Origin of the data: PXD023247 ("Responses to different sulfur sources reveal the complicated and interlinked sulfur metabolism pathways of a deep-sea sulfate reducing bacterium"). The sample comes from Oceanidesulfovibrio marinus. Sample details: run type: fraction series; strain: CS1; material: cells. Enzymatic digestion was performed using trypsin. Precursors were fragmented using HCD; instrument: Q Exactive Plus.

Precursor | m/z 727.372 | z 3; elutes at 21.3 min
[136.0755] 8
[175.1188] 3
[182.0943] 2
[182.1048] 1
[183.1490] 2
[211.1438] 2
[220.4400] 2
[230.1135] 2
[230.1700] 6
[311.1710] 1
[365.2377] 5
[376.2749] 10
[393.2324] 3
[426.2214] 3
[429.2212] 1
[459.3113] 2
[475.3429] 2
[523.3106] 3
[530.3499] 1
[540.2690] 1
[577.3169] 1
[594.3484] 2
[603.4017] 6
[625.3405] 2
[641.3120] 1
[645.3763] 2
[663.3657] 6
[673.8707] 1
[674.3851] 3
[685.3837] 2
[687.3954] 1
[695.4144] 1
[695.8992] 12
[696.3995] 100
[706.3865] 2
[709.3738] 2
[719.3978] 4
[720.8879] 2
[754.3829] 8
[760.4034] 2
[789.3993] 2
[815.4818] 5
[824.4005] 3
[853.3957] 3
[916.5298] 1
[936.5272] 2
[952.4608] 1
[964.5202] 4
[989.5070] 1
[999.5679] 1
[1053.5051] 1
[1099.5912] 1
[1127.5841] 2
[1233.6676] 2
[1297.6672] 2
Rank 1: RGNTPVEPLYTQDDAM(ox)K(tmt), fairly confident
Chemical formula: C90[13C]4H151N24[15N]O32S
Explained intensity: 28%
Backbone bonds with an ion: 12 of 16
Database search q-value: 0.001
Protein: MBL fold metallo-hydrolase (DQK91_08175, A0A6P1ZHB3)
Organism: Oceanidesulfovibrio marinus
Observed mass: 2179.094 Da
Interpreted peaks: 376.27 (y1) | 754.38 (b7) | 136.08 (imm(Y)) | 230.17 (intact tag) | 964.52 (b9) | 824.40 (y5) | 523.31 (y2) | 426.22 (b8 2+) | 1127.58 (b10) | 709.37 (y4) | 625.34 (b6) | 594.35 (y3) | 760.40 (y5-CH4SO) | 645.38 (y4-CH4SO) | 459.31 (y2-CH4SO) | 936.53 (a9) | 1053.51 (y7) | 530.35 (y3-CH4SO) | 429.22 (b4) | 1099.59 (a10) | 989.51 (y7-CH4SO) | 577.32 (y3-NH3) | 952.46 (y6)